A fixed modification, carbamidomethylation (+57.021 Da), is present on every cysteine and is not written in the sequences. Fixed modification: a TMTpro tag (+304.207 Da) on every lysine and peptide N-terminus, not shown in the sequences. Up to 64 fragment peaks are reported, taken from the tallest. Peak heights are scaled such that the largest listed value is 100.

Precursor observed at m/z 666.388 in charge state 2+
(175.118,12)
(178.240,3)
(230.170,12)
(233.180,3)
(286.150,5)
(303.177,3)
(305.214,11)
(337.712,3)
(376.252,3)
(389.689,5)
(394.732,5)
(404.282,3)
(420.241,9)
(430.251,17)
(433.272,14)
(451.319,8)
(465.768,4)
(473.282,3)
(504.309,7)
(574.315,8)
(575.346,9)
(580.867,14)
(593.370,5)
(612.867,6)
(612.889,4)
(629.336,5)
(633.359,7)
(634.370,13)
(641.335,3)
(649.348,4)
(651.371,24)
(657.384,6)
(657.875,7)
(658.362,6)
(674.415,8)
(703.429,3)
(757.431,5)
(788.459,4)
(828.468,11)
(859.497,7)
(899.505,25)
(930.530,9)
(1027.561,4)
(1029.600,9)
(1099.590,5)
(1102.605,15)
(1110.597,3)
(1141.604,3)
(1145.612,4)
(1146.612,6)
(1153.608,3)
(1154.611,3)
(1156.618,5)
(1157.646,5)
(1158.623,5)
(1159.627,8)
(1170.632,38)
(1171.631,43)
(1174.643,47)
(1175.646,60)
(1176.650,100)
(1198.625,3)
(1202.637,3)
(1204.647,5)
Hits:
- QAAVNAAVQR (almost certain, 99%)
Formula: C50[13C]7H99N17[15N]2O17
Monoisotopic mass: 1330.7642 Da
Backbone bonds with an ion: 9 of 9
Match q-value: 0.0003
Protein's organism: Homo sapiens
What each peak is:
899.505  y9
433.272  b1
175.118  y1
828.468  y8
305.214  whole tag
930.530  b7
1029.600  b8
575.346  b3
674.415  b4
657.875  p-NH3^2
859.497  b6
504.309  b2
657.384  p-H2O^2
658.362  y6
757.431  y7
286.150  y2-NH3
788.459  b5
641.335  y6-NH3
473.282  y4
303.177  y2

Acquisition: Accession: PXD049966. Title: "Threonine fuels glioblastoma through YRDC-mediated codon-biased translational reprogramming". In terms of species, the sample is from Homo sapiens. Experimental condition: strain: GSC456; material: glioblastoma stem cells; health: glioblastoma; fraction: 04. Proteins were cut into peptides with trypsin. Acquired on Orbitrap Fusion Lumos with HCD.